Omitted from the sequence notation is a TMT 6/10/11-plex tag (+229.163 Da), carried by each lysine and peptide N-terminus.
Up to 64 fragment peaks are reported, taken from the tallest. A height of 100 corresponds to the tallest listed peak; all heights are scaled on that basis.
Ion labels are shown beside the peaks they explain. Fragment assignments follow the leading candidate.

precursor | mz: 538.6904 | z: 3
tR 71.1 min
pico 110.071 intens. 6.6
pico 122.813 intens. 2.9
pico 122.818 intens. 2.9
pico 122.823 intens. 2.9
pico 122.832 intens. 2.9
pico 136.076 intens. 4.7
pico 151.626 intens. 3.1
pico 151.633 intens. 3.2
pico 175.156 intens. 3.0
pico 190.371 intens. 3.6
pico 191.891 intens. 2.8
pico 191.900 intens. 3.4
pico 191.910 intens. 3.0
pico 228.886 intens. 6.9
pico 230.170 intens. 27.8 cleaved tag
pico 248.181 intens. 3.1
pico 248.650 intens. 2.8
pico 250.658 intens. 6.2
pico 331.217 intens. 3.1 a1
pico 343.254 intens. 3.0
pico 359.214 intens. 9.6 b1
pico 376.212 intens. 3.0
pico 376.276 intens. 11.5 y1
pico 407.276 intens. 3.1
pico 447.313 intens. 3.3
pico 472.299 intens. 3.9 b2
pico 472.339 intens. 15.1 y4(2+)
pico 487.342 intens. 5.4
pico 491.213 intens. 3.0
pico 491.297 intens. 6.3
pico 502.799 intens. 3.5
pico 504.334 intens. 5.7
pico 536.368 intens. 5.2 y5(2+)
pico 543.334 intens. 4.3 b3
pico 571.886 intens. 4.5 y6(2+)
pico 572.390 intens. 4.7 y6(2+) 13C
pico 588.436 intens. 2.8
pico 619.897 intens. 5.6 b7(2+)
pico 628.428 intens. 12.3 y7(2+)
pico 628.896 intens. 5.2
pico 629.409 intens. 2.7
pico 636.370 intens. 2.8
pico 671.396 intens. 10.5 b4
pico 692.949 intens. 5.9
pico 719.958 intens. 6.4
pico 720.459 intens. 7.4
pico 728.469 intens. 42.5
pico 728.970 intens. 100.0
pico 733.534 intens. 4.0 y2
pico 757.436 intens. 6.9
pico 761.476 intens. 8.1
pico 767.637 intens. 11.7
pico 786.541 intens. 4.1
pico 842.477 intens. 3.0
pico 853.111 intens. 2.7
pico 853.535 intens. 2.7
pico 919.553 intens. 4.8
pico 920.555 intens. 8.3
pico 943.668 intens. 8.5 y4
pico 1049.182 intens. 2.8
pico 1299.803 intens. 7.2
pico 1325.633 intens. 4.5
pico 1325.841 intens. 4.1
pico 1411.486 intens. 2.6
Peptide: ELAQPLKK (prob. 99%)
Modified residues: only the fixed ones
Monoisotopic mass: 1613.0485 Da
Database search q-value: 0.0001

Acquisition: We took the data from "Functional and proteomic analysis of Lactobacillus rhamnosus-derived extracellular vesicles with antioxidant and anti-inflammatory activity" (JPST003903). Sample source (organism): Lacticaseibacillus rhamnosus. Sample conditions: strain: BS-Pro-8 (KCTC 15876BP); material: bacterial vesicles (extracellular vesicles and cell-derived vesicles, pooled); method: TMT 6-plex, nano-LC C18, Orbitrap Exploris 480; tmt channels: extracellular vesicles and cell-derived vesicles. The proteins underwent trypsin digestion. Fragmentation mode: HCD.